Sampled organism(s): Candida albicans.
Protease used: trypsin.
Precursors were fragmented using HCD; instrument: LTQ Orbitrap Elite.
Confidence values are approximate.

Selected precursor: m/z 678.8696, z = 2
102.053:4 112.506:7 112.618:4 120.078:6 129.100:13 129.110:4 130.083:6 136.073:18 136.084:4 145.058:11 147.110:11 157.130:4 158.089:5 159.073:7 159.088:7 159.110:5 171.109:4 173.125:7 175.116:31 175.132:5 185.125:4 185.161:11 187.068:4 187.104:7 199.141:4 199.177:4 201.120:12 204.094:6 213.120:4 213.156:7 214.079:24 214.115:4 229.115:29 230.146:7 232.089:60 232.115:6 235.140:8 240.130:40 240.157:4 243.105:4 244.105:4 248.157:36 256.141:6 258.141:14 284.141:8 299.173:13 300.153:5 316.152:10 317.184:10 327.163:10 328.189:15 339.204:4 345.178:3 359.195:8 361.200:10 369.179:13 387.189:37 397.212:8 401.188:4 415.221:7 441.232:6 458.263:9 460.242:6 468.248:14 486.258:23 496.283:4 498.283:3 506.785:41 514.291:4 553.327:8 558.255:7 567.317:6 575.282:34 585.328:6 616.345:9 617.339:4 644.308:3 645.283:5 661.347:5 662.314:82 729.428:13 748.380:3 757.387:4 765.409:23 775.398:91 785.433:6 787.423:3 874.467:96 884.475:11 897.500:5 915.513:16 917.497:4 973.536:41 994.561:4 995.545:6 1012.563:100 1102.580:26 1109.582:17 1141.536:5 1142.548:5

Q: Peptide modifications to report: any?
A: Modifications to report: none.

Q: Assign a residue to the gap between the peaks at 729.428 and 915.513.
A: The gap equals 186.085 and corresponds to tryptophan (W), which has a residue mass of 186.079.

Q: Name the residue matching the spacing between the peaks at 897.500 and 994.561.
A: Spacing 97.061 -> proline (P), residue mass 97.053.

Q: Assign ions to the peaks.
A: a4+ 317.184, b4+ 345.178, y7++ 458.263, y4+ 460.242, y8++ 506.785, int PWLR 553.327, y5+ 616.345, y6+ 729.428, int PWLRPD 765.409, b8+ 897.500, y7+ 915.513, b9+ 994.561, y8-NH3+ 995.545, y8+ 1012.563, b10+ 1109.582

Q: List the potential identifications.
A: SGSLPWLRPDTK
Conf.: high
Other possibilities: none found

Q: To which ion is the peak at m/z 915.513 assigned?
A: The annotation at m/z 915.513 is y7+, which stands for the last 7 residues (WLRPDTK), charge 1+.